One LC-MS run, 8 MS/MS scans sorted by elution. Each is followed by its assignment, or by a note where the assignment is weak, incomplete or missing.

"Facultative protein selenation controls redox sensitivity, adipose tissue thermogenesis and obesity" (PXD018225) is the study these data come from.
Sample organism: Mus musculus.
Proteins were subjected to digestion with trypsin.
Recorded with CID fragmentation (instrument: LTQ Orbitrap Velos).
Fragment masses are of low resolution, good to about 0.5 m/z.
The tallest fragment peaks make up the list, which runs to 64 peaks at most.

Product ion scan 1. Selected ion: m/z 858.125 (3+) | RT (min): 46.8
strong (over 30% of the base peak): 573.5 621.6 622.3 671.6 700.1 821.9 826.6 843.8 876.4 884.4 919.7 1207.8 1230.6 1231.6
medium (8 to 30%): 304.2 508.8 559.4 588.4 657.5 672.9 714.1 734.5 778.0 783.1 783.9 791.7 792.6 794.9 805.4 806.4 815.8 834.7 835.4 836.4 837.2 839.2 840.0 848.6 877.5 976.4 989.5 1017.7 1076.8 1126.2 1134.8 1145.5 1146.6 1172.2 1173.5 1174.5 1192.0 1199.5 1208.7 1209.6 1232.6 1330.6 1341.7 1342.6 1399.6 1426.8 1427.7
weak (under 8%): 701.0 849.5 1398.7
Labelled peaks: 304.2: y2 +ER, 734.5: y6, 805.4: y7 +A, 876.4: y8 +A, 989.5: y9 +I, 1173.5: y11 +PS, 1230.6: y12 +G, 1426.8: y14 +PV, 714.1: y14(2+), 835.4: y16(2+) +NE, 508.8: b4(2+), 1145.5: b5 +E, 573.5: b5(2+), 622.3: b6(2+) +P, 1341.7: b7 +V, 671.6: b7(2+), 1398.7: b8 +G, 700.1: b8(2+), 791.7: b10(2+) +PS, 848.6: b11(2+) +I, 884.4: b12(2+) +A, 919.7: b13(2+) +A, 976.4: b14(2+) +L, 1134.8: b17(2+) +TSE, 1199.5: b18(2+) +E, 783.1: b10-18(2+), 1017.7: b15-18(2+), 559.4: a1, 877.5: y8+i, 1146.6: b5+i, 1174.5: y11+i, 1231.6: y12+i, 1342.6: b7+i
Possible sequences:
1. [+229.1629]-K[+229.1629]C[+125.0477]SNEPVGPSIAALTSEER selected as M+1 [95%]
Protein: Peroxisomal carnitine O-octanoyltransferase (Crot, Q9DC50) | Residues: 227-245

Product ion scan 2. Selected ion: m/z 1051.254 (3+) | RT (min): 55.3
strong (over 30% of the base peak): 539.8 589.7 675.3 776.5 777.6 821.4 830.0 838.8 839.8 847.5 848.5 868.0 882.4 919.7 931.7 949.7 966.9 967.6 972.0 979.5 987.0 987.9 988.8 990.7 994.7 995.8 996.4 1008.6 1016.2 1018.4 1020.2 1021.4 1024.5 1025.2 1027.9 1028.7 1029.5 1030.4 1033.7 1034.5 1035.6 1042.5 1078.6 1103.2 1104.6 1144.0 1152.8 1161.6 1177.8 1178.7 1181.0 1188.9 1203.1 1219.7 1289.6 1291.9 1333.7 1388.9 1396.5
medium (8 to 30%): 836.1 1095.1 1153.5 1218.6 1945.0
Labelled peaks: 675.3: y4, 776.5: y5 +T, 847.5: y6 +A, 1104.6: y9 +GTV, 1161.6: y10 +G, 1218.6: y11 +G, 1289.6: y12 +A, 987.9: y20(2+), 1078.6: b5, 539.8: b5(2+), 1177.8: b6 +V, 882.4: b13(2+), 931.7: b14(2+) +V, 966.9: b15(2+) +A, 995.8: b16(2+) +G, 1103.2: b19(2+) +GGT, 1152.8: b20(2+) +V
Possible sequences:
1. [+229.1629]-TK[+229.1629]FQDVPSAGGESVAGGGTVATALDK[+229.1629] selected as M+1 [90%]
Protein: Calpastatin (Cast, P51125) | Residues: 179-204

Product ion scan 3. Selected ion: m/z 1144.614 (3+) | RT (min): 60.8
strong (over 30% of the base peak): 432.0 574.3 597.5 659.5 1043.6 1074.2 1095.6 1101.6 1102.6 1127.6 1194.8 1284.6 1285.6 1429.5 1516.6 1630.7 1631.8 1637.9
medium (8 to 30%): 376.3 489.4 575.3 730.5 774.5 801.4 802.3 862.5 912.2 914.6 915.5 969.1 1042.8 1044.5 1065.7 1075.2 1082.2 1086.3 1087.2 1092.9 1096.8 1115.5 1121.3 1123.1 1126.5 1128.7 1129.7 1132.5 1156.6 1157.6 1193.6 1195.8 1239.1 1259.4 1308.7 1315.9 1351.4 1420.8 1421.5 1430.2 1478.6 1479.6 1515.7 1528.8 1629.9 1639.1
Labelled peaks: 376.3: y1 +K[+229.1629], 862.5: y3 +K[+229.1629]E, 432.0: y3(2+), 489.4: y4(2+) +D, 1193.6: y6 +SE, 597.5: y6(2+), 1308.7: y7 +D, 1478.6: y9 +GL, 912.2: y12(2+) +SQE, 969.1: y13(2+) +N, 1074.2: y15(2+) +PL, 1194.8: y17(2+) +IQ, 1259.4: y18(2+) +E, 1315.9: y19(2+) +L, 1351.4: y20(2+) +A, 1429.5: y22(2+) +GV, 574.3: b3 +[+229.1629]-TQD, 730.5: b5 +GV, 801.4: b6 +A, 914.6: b7 +L, 1043.6: b8 +E, 1156.6: b9 +I, 1284.6: b10 +Q, 1528.8: b24(2+), 575.3: b3+i, 802.3: b6+i, 915.5: b7+i, 1044.5: b8+i, 1157.6: b9+i, 1285.6: b10+i, 1479.6: y9+i
Possible sequences:
1. [+229.1629]-TQDGVALEIQPLNSQEGLDSEDK[+229.1629]EK[+229.1629] selected as M+1 [95%]
Protein: Plasma membrane calcium-transporting ATPase 4 (Atp2b4, Q6Q477) | Residues: 316-340

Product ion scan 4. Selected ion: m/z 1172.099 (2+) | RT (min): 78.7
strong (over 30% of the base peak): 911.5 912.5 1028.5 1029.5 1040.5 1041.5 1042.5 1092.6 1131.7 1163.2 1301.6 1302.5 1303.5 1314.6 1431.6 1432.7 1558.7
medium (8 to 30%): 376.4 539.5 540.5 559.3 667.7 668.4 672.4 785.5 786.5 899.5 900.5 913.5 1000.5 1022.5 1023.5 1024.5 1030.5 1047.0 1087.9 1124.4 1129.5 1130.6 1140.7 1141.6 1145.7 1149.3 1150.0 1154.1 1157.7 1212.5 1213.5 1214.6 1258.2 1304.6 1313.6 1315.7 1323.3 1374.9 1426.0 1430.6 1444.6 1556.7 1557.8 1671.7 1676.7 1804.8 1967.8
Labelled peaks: 376.4: y1 +K[+229.1629], 539.5: y2 +Y, 911.5: y5 +PFQ, 1040.5: y6 +E, 1212.5: y8 +GD, 1313.6: y9 +T, 1556.7: y11 +NE, 559.3: b2 +[+229.1629]-TC[+125.0477], 672.4: b3 +L, 785.5: b4 +L, 899.5: b5 +N, 1028.5: b6 +E, 1129.5: b7 +T, 1301.6: b9 +GD, 1430.6: b10 +E, 1022.5: y6-18, 1023.5: y6-17, 1000.5: a6, 1024.5: y6-17+i
Possible sequences:
1. [+229.1629]-TC[+125.0477]LLNETGDEPFQYK[+229.1629] selected as M+2 [90%]
2. [+229.1629]-TC[+125.0477]LLNETGDEPFQ[+0.9840]YK[+229.1629] selected as M+1 [5%]

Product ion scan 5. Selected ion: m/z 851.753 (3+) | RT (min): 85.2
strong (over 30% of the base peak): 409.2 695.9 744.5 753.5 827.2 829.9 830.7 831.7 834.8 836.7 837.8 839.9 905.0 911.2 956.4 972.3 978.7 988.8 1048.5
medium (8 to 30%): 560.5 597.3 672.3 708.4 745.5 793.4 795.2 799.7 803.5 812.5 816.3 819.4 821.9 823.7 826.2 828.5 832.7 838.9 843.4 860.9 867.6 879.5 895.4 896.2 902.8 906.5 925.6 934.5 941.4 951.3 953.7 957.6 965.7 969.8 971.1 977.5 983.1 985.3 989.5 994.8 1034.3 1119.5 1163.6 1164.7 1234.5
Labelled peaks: 409.2: y3 +PHR, 597.3: y5 +GM, 744.5: y6 +M[+15.9949], 956.4: y8 +VI, 1119.5: y9 +Y, 1234.5: y10 +D, 695.9: y12(2+) +GV, 753.5: y13(2+) +N[+0.9840], 941.4: y17(2+), 672.3: b4, 803.5: b5 +M, 977.5: b7 +SS, 1048.5: b8 +A, 1163.6: b9 +N[+0.9840], 799.7: b13(2+), 978.7: b16(2+) +VIM[+15.9949], 839.9: b14-18(2+), 745.5: y6+i
Possible sequences:
1. [+229.1629]-TIIDMSSAN[+0.9840]GVDYVIM[+15.9949]GMPHR [80%]
2. [+229.1629]-TIIDMSSAN[+0.9840]GVDYVIMGM[+15.9949]PHR [20%]
Protein: 2-oxoglutarate dehydrogenase complex component E1 (Ogdh, Q60597) | Residues: 292-312

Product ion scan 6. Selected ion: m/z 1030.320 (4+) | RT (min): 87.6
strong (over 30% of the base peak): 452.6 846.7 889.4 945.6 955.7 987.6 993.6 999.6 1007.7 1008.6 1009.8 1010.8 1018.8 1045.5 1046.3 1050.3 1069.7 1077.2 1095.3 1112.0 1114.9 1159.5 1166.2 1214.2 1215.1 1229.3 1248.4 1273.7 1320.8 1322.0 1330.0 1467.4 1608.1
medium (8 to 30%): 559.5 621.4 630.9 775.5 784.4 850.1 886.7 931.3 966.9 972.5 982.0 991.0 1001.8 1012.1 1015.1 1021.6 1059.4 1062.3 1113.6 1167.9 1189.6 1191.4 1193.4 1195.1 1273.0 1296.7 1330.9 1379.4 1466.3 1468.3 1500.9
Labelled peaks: 452.6: y4(2+), 1018.8: y5 +D, 559.5: y6(2+) +V, 945.6: y11(2+), 1095.3: y14(2+) +VAE, 1159.5: y15(2+) +Q, 1273.7: y16(2+) +C[+125.0477], 1330.0: y17(2+) +I, 1379.4: y18(2+) +V, 982.0: y20(3+) +GE, 1077.2: y23(3+) +PST, 1214.2: y27(3+), 775.5: b5, 889.4: b6 +N, 1050.3: b17(2+), 1500.9: b23(2+), 1608.1: b25(2+) +VD, 886.7: y4-17, 1114.9: b18(2+) or y24(3+), 1191.4: b26(3+) or b20-18(2+)
Possible sequences:
1. [+229.1629]-TFPTVNPSTGEVIC[+125.0477]QVAEGNK[+229.1629]EDVDK[+229.1629]AVK[+229.1629] selected as M+1 [95%]
Protein: Aldehyde dehydrogenase, mitochondrial (Aldh2, P47738) | Residues: 55-83

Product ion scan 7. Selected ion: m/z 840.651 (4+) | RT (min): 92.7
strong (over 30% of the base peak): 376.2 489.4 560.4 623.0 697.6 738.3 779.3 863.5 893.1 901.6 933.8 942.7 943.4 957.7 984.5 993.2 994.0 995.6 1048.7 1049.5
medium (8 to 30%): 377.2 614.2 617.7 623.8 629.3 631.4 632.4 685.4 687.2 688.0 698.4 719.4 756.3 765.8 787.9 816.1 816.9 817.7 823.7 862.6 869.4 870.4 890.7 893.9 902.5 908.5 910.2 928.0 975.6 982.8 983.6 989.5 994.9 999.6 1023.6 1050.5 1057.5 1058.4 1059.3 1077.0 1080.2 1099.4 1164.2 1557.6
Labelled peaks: 376.2: y1 +K[+229.1629], 489.4: y2 +I, 560.4: y3 +A, 631.4: y4 +A, 989.5: y8, 623.0: y11(2+) +PSA, 687.2: y12(2+) +E, 738.3: y13(2+) +T, 787.9: y14(2+) +V, 901.6: y15(2+) +C[+125.0477], 982.8: y16(2+) +Y, 719.4: b4, 942.7: b12(2+), 993.2: b13(2+) +T, 1057.5: b14(2+) +E, 1048.7: b14-18(2+), 377.2: y1+i, 632.4: y4+i
Possible sequences:
1. [+229.1629]-MTEQPMM[+15.9949]C[+125.0477]AYC[+125.0477]VTEPSAGSDVAAIK[+229.1629] selected as M+2 [45%]
2. [+229.1629]-MTEQPM[+15.9949]MC[+125.0477]AYC[+125.0477]VTEPSAGSDVAAIK[+229.1629] selected as M+2 [40%]
3. [+229.1629]-M[+15.9949]TEQPMMC[+125.0477]AYC[+125.0477]VTEPSAGSDVAAIK[+229.1629] selected as M+2 [5%]
4. [+229.1629]-MTEQP[+15.9949]MMC[+125.0477]AYC[+125.0477]VTEPSAGSDVAAIK[+229.1629] selected as M+2 [5%]
Protein: Medium-chain specific acyl-CoA dehydrogenase, mitochondrial (Acadm, P45952) | Residues: 149-173

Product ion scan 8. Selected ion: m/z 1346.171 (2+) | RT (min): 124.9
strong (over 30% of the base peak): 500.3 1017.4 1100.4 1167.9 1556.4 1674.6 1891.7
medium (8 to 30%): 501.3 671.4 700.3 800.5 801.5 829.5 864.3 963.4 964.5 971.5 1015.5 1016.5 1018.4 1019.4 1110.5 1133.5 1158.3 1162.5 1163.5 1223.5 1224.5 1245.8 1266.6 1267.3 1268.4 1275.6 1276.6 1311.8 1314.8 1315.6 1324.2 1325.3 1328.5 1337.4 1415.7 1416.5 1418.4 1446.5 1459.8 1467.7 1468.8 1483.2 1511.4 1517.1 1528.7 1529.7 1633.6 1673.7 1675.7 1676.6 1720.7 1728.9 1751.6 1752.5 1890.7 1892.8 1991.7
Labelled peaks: 500.3: y4, 700.3: y6 +TV, 1015.5: y8 +WE, 1162.5: y9 +F, 1275.6: y10 +I, 1890.7: y15, 671.4: b4, 800.5: b5 +E, 971.5: b7 +GN, 1415.7: b10 +SC[+125.0477]E, 1528.7: b11 +I, 1268.4: b9-18, 829.5: y7 or a6, 501.3: y4+i, 801.5: b5+i, 1016.5: y8+i, 1163.5: y9+i, 1276.6: y10+i
Possible sequences:
1. [+229.1629]-VTQLEGNSC[+125.0477]EIFWETVPPMR selected as M+1 [90%]
Protein: Fibronectin type III domain-containing protein 3B (Fndc3b, Q6NWW9) | Residues: 1065-1084